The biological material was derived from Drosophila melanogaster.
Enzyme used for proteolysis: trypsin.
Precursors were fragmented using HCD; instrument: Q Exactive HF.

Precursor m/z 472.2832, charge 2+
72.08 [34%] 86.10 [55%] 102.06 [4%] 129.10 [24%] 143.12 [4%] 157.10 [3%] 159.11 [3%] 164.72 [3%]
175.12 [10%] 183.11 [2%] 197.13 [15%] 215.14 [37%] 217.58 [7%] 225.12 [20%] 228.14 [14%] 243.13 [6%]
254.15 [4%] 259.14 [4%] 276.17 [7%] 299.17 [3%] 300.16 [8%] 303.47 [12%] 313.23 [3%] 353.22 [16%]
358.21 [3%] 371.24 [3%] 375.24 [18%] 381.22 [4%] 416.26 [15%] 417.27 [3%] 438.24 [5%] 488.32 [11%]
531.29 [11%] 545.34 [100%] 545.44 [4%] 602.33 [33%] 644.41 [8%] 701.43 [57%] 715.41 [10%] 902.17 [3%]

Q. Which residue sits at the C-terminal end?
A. Arginine, i.e. R.

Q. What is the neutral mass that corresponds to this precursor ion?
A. M = (m/z − 1.00728) × 2 = 942.552 Da.

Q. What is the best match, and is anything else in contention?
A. ELGVGLVTR
Estimated confidence: 99%

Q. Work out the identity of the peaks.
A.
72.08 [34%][imm V] 86.10 [55%][imm L/I] 102.06 [4%][a1] 129.10 [24%][internal GV-CO] 143.12 [4%][unassigned] 157.10 [3%][internal GV] 159.11 [3%][unassigned] 164.72 [3%][unassigned]
175.12 [10%][y1] 183.11 [2%][unassigned] 197.13 [15%][unassigned] 215.14 [37%][a2] 217.58 [7%][unassigned] 225.12 [20%][b2-H2O] 228.14 [14%][unassigned] 243.13 [6%][b2]
254.15 [4%][unassigned] 259.14 [4%][y2-NH3] 276.17 [7%][y2] 299.17 [3%][unassigned] 300.16 [8%][b3] 303.47 [12%][unassigned] 313.23 [3%][unassigned] 353.22 [16%][unassigned]
358.21 [3%][y3-NH3] 371.24 [3%][unassigned] 375.24 [18%][y3] 381.22 [4%][b4-H2O] 416.26 [15%][unassigned] 417.27 [3%][unassigned] 438.24 [5%][b5-H2O] 488.32 [11%][y4]
531.29 [11%][unassigned] 545.34 [100%][y5] 545.44 [4%][unassigned] 602.33 [33%][unassigned] 644.41 [8%][y6] 701.43 [57%][y7] 715.41 [10%][unassigned] 902.17 [3%][unassigned]

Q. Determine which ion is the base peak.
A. It is y5 at m/z 545.34: the last 5 residues (GLVTR), charge 1+.

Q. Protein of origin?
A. Fatty acid-binding protein, muscle (fabp, Q8INK3), residues 22 to 30.

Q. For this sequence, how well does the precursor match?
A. The error is +2.1 ppm relative to the theoretical m/z of 472.2822.

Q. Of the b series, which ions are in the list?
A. b2 and b3.